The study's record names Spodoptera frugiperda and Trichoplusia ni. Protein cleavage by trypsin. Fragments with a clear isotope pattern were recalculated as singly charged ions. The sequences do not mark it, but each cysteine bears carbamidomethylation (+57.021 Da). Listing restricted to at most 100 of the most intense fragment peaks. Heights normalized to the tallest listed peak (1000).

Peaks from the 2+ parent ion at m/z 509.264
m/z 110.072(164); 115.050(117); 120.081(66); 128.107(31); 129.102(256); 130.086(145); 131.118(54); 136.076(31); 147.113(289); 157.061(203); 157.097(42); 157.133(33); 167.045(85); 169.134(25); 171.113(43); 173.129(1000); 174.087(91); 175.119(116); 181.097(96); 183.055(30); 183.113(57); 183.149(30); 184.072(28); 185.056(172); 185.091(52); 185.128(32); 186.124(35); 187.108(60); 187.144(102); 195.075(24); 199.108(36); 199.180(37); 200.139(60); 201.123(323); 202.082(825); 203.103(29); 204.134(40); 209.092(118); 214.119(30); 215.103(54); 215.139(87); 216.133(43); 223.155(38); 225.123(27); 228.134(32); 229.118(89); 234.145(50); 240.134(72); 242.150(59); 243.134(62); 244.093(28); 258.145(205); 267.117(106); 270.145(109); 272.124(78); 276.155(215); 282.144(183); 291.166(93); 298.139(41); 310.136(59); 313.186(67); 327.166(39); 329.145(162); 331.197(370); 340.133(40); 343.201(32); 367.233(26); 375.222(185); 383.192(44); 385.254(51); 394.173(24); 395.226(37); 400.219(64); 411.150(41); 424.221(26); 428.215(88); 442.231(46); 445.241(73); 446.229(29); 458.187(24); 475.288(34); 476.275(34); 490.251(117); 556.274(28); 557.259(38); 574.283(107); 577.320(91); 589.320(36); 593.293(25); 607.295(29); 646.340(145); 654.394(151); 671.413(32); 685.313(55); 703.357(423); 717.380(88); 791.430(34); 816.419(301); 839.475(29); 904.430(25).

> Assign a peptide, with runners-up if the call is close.
SNLGGVDVEK, confident, 99%

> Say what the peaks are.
[(129.10, "y1-H2O"), (130.09, "y1-NH3"), (147.11, "y1"), (174.09, "a2"), (184.07, "b2-H2O"), (185.06, "b2-NH3"), (202.08, "b2"), (214.12, "internal GGV"), (228.13, "internal LGG"), (258.15, "y2-H2O"), (272.12, "internal GVD"), (276.16, "y2"), (298.14, "b3-NH3"), (329.15, "internal GGVD"), (375.22, "y3"), (490.25, "y4"), (589.32, "y5"), (646.34, "y6"), (703.36, "y7")]

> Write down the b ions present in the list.
b2.

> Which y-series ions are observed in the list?
y1, y2, y3, y4, y5, y6 and y7.

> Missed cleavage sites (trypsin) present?
None present.